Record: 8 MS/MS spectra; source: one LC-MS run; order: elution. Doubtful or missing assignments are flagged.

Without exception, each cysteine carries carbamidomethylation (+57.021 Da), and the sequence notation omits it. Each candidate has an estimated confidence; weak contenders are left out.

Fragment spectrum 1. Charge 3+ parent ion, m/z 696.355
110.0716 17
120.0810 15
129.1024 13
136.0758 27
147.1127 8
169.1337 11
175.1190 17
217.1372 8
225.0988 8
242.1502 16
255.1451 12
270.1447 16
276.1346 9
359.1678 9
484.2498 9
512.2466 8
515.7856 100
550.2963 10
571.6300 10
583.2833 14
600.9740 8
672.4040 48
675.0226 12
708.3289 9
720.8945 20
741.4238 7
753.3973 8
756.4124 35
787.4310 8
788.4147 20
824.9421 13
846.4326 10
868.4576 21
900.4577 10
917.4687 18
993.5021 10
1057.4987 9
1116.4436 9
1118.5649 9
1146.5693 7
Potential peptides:
* SSLSHAM[+15.9949]VIDSRN[+0.9840]SSILPR (probable)
Chemical formula: C86H147N27O31S; Precursor neutral mass: 2086.043 Da
Peak annotations: 110.0716 -> immonium H | 175.1190 -> y1 | 225.0988 -> internal-SH | 255.1451 -> y2-NH3 | 270.1447 -> b3-H2O | 359.1678 -> internal-DSR | 484.2498 -> a5 | 512.2466 -> b5 | 515.7856 -> y9^2 | 583.2833 -> b6 | 672.4040 -> y6 | 675.0226 -> parent-CH4SO^3 | 708.3289 -> b13^2 | 756.4124 -> y14-CH4SO^2 | 787.4310 -> y7 | 788.4147 -> y14^2 | 868.4576 -> y16-CH4SO^2 | 900.4577 -> y16^2 | 993.5021 -> b10-CH4SO | 1057.4987 -> b10

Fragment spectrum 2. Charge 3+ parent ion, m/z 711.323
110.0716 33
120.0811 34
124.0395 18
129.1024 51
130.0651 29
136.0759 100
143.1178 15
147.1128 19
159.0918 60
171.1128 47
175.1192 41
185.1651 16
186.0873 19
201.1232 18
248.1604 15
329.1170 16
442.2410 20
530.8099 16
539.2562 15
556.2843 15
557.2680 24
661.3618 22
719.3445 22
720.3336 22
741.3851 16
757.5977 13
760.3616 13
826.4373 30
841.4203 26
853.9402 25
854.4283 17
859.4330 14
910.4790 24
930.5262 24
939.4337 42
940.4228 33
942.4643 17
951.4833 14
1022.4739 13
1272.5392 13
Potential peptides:
* LGAGQFGEVWM[+15.9949]GYYN[+0.9840]GHTK (uncertain)
* LGAGQFGEVWM[+15.9949]GYYNGHTK isolated at M+1 (outside chance)
Deamidation and a 13C precursor both add about 1 Da.
Precursor neutral mass: 2130.947 Da
Peak annotations for the first candidate: 110.0716 -> immonium H | 120.0811 -> immonium F | 129.1024 -> y1-H2O | 136.0759 -> immonium Y | 143.1178 -> a2 | 147.1128 -> y1 | 159.0918 -> immonium W | 171.1128 -> b2 | 186.0873 -> internal-GQ | 248.1604 -> y2 | 442.2410 -> y4 | 539.2562 -> y5-H2O | 556.2843 -> b6-H2O | 557.2680 -> y5 | 720.3336 -> y6 | 760.3616 -> b8 | 841.4203 -> b9-H2O | 859.4330 -> b9 | 940.4228 -> y8

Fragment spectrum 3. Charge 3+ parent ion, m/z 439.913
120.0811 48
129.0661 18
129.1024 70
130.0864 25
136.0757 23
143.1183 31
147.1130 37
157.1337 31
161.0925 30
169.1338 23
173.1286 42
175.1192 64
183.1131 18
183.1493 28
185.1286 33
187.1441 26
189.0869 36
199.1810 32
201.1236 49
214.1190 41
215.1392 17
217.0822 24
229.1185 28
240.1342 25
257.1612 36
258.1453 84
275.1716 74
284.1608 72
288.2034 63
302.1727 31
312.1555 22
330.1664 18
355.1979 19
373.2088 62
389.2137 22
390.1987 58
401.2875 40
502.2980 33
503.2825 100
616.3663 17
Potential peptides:
* TSIAIDTIIN[+0.9840]QK (secure)
Chemical formula: C57H100N14O21; Precursor neutral mass: 1316.717 Da
Peak annotations: 129.1024 -> y1-H2O | 130.0864 -> y1-NH3 | 147.1130 -> y1 | 157.1337 -> internal-IA-CO | 161.0925 -> a2 | 173.1286 -> internal-SI-CO | 183.1131 -> internal-SI-H2O | 185.1286 -> internal-IA | 187.1441 -> internal-TI-CO | 189.0869 -> b2 | 201.1236 -> internal-SI | 215.1392 -> internal-TI | 217.0822 -> internal-DT | 229.1185 -> internal-ID | 257.1612 -> y2-H2O | 258.1453 -> y2-NH3 | 275.1716 -> y2 | 284.1608 -> b3-H2O | 302.1727 -> b3 | 312.1555 -> internal-IDT-H2O | 330.1664 -> internal-IDT | 355.1979 -> b4-H2O | 373.2088 -> b4 | 390.1987 -> y3 | 503.2825 -> y4 | 616.3663 -> y5

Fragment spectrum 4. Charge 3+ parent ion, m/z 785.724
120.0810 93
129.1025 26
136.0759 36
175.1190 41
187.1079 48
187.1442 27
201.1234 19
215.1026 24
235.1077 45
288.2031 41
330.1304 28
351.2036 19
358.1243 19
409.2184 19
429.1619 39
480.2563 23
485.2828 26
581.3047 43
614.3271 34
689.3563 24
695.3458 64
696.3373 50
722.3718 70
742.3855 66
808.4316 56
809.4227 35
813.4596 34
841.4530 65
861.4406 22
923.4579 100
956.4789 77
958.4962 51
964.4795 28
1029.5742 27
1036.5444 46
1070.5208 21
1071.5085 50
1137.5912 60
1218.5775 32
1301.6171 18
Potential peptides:
* RLSQEQVDN[+0.9840]FTLDINTAYAR (probable)
Chemical formula: C101H159N29O36; Precursor neutral mass: 2354.150 Da
Peak annotations: 120.0810 -> immonium F | 136.0759 -> immonium Y | 175.1190 -> y1 | 187.1079 -> internal-VD-CO | 201.1234 -> internal-LS | 215.1026 -> internal-VD | 235.1077 -> internal-AY | 330.1304 -> internal-VDN[+0.9840] | 409.2184 -> y3 | 480.2563 -> y4 | 485.2828 -> b4 | 581.3047 -> y5 | 614.3271 -> b5 | 695.3458 -> y6 | 742.3855 -> b6 | 808.4316 -> y7 | 813.4596 -> a7 | 841.4530 -> b7 | 923.4579 -> y8 | 956.4789 -> b8 | 1036.5444 -> y9 | 1071.5085 -> b9 | 1137.5912 -> y10 | 1218.5775 -> b10 | 1301.6171 -> b11-H2O

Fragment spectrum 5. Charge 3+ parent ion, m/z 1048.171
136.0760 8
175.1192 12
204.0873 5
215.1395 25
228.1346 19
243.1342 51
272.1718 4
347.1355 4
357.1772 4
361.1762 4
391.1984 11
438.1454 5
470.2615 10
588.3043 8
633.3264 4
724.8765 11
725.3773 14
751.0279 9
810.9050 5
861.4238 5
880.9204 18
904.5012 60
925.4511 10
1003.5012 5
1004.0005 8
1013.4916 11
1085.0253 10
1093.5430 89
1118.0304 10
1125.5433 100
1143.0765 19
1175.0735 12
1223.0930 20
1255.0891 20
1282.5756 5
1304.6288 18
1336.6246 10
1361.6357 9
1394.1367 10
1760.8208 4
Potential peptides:
* LELNYCVPM[+15.9949]GVQTGDRICDGVQFGAGIR isolated at M+1 (probable)
Chemical formula: C133H213N39O43S3; Precursor neutral mass: 3141.491 Da (M+1 peak)
Peak annotations: 136.0760 -> immonium Y | 175.1192 -> y1 | 215.1395 -> a2 | 228.1346 -> internal-LN | 243.1342 -> b2 | 357.1772 -> internal-ELN | 391.1984 -> internal-LNY | 438.1454 -> internal-NYC | 470.2615 -> b4 | 633.3264 -> b5 | 724.8765 -> y13^2 | 725.3773 -> y13^2 iso1 | 810.9050 -> y15^2 | 861.4238 -> y16^2 | 904.5012 -> y9 | 925.4511 -> y17^2 | 1003.5012 -> y19^2 | 1004.0005 -> y19^2 iso1 | 1093.5430 -> y21-CH4SO^2 | 1125.5433 -> y21^2 | 1143.0765 -> y22-CH4SO^2 | 1175.0735 -> y22^2 | 1223.0930 -> y23-CH4SO^2 | 1255.0891 -> y23^2 | 1304.6288 -> y24-CH4SO^2 | 1336.6246 -> y24^2

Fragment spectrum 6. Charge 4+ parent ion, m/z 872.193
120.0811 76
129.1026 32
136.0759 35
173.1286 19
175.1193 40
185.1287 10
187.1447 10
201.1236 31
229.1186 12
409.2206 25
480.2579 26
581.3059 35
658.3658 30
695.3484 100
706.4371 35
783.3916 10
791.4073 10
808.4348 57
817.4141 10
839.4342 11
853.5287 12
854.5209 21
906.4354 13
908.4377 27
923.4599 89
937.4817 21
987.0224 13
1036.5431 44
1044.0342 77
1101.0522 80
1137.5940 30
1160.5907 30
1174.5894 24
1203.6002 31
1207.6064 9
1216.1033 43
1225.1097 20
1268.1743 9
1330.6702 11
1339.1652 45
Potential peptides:
* LSEQELQFRRLSQEQVDNFTLDINTAYAR isolated at M+1 (probable)
Chemical formula: C151H238N44O51; Precursor neutral mass: 3484.743 Da (M+1 peak)
Peak annotations: 120.0811 -> immonium F | 136.0759 -> immonium Y | 173.1286 -> a2 | 175.1193 -> y1 | 201.1236 -> b2 | 229.1186 -> internal-LD | 409.2206 -> y3 | 480.2579 -> y4 | 581.3059 -> y5 | 695.3484 -> y6 | 783.3916 -> b19^3 | 791.4073 -> y7-NH3 | 808.4348 -> y7 | 906.4354 -> y8-NH3 | 923.4599 -> y8 | 1036.5431 -> y9 | 1044.0342 -> b17^2 | 1101.0522 -> b18^2 | 1137.5940 -> y10 | 1174.5894 -> b19^2 | 1216.1033 -> b20-H2O^2 | 1225.1097 -> b20^2 | 1339.1652 -> b22^2

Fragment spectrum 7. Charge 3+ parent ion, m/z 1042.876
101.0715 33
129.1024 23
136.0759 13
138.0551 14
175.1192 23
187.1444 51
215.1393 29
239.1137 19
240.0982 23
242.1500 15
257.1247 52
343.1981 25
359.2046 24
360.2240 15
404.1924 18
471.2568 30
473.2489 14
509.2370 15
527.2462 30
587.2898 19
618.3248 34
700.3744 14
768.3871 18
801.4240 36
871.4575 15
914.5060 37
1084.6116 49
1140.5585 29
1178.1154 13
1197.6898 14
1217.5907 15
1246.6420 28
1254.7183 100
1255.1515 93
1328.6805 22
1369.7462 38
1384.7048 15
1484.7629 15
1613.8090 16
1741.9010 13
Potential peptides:
* TLQQFPGGSIDLQKEDN[+0.9840]GIGILTLNNPSR (secure)
Chemical formula: C135H220N38O47; Precursor neutral mass: 3125.606 Da
Peak annotations: 101.0715 -> immonium Q | 175.1192 -> y1 | 187.1444 -> a2 | 215.1393 -> b2 | 242.1500 -> internal-LQ | 257.1247 -> internal-QQ | 343.1981 -> b3 | 359.2046 -> y3 | 404.1924 -> internal-QQF | 471.2568 -> b4 | 473.2489 -> y4 | 527.2462 -> internal-PGGSID | 587.2898 -> y5 | 618.3248 -> b5 | 700.3744 -> y6 | 801.4240 -> y7 | 871.4575 -> y16^2 | 914.5060 -> y8 | 1084.6116 -> y10 | 1178.1154 -> y22^2 | 1197.6898 -> y11 | 1246.6420 -> y24-NH3^2 | 1254.7183 -> y12 | 1255.1515 -> y24^2 | 1328.6805 -> y25^2 | 1369.7462 -> y13 | 1384.7048 -> b26^2 | 1484.7629 -> y14 | 1613.8090 -> y15 | 1741.9010 -> y16

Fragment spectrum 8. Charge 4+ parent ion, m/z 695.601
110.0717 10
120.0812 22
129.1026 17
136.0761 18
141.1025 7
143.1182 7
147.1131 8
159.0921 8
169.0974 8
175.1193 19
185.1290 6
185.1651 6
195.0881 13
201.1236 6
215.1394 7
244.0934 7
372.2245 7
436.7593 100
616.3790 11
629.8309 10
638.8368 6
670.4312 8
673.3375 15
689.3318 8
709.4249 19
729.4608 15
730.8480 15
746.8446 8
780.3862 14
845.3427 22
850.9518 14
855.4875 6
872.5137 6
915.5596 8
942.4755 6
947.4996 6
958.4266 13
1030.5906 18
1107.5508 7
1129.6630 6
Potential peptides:
* KLTW[+31.9898]FVNEGLVDGWDDPRFPTVR (outside chance)
Precursor neutral mass: 2778.375 Da
Peak annotations: 120.0812 -> immonium F | 159.0921 -> immonium W | 175.1193 -> y1 | 201.1236 -> internal-TV | 215.1394 -> internal-LT | 244.0934 -> internal-NE | 436.7593 -> y7^2 | 673.3375 -> y11^2 | 730.8480 -> y12^2 | 780.3862 -> y13^2 | 855.4875 -> y7-NH3 | 872.5137 -> y7 | 1107.5508 -> b9

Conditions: Recorded for this sample: material: SDS-PAGE gel band of immunoprecipitate; treatment: immunoprecipitation with monoclonal antibody; extract: antibody pull-down, in-gel digest. Proteolysis: trypsin. Fragmented using HCD.